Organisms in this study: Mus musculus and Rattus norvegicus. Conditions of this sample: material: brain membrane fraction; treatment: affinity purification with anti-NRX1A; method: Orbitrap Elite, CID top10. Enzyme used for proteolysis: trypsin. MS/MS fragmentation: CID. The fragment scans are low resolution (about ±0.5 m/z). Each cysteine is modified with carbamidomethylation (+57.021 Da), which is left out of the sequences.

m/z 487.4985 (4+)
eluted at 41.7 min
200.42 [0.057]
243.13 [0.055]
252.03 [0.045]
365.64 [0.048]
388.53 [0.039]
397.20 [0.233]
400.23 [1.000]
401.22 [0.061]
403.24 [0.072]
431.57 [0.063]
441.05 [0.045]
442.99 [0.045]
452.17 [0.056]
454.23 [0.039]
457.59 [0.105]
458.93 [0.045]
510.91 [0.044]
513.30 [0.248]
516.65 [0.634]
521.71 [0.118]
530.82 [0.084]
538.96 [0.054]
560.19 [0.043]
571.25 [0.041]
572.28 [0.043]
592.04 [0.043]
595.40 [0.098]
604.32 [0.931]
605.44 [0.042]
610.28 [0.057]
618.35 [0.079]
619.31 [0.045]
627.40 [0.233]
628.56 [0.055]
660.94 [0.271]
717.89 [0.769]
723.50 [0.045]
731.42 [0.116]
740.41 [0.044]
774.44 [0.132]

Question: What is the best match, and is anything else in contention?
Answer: NKNDFKPDTM(ox)INLPQR
Confidence: 0.99

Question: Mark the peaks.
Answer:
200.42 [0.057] none
243.13 [0.055] b2
252.03 [0.045] none
365.64 [0.048] none
388.53 [0.039] none
397.20 [0.233] none
400.23 [1.000] y3
401.22 [0.061] y3 13C
403.24 [0.072] none
431.57 [0.063] none
441.05 [0.045] none
442.99 [0.045] none
452.17 [0.056] none
454.23 [0.039] b4-H2O
457.59 [0.105] none
458.93 [0.045] none
510.91 [0.044] none
513.30 [0.248] y4
516.65 [0.634] b13+++
521.71 [0.118] b9-H2O++
530.82 [0.084] b9++
538.96 [0.054] none
560.19 [0.043] none
571.25 [0.041] none
572.28 [0.043] none
592.04 [0.043] none
595.40 [0.098] b10-H2O++
604.32 [0.931] b10++
605.44 [0.042] none
610.28 [0.057] y5-NH3
618.35 [0.079] none
619.31 [0.045] none
627.40 [0.233] y5
628.56 [0.055] y5 13C
660.94 [0.271] b11++
717.89 [0.769] b12++
723.50 [0.045] none
731.42 [0.116] none
740.41 [0.044] y6
774.44 [0.132] b13++

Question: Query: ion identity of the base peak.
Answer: The ion at m/z 400.23 is y3, corresponding to the last 3 residues (PQR), charge 1+.